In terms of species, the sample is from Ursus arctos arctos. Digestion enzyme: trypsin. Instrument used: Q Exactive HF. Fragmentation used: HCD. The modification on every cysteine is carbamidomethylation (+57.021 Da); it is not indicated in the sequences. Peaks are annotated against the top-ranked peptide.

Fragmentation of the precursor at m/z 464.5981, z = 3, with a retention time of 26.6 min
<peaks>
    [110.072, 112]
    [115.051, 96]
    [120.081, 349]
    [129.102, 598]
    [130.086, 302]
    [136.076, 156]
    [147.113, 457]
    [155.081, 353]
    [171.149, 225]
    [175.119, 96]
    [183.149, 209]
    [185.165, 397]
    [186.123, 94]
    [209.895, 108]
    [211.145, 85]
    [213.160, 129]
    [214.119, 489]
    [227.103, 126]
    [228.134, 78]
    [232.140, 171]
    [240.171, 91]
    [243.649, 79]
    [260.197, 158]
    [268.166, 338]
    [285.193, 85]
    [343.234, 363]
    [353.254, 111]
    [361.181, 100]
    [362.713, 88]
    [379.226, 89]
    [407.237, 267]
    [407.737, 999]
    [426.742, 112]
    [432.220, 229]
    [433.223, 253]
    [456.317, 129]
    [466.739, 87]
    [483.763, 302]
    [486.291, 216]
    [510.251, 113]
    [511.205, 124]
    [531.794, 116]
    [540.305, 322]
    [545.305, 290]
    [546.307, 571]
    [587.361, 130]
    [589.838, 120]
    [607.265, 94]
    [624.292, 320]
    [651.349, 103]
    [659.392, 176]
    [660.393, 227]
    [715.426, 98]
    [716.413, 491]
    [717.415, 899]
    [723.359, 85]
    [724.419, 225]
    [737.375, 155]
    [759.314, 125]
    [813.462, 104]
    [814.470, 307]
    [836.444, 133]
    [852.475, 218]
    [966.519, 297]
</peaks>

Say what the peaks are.
110.072 imm. H
115.051 b2+
129.102 y1-H2O+
130.086 y1-NH3+
147.113 y1+
186.123 a3+
214.119 b3+
343.234 y3+
362.713 y6++
426.742 y8++
456.317 y4+
483.763 y9++
531.794 y10-NH3++
587.361 y5+
589.838 y11++
651.349 b8-NH3+
724.419 y6+
852.475 y8+
966.519 y9+

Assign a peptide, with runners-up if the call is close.
1. GGVVLNGAHMLPVK (prob. 99%)

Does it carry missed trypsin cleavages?
Zero missed sites.

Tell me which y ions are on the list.
y1, y3, y4, y5, y6, y8, y9 and y11.

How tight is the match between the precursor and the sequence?
Calculated m/z 464.5991 implies an error of -2.2 ppm.

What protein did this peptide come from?
Alpha-2-macroglobulin (A2M, A0A452R4E0, Ursus americanus), residues 525 to 538; number of other genes with the same peptide: 2.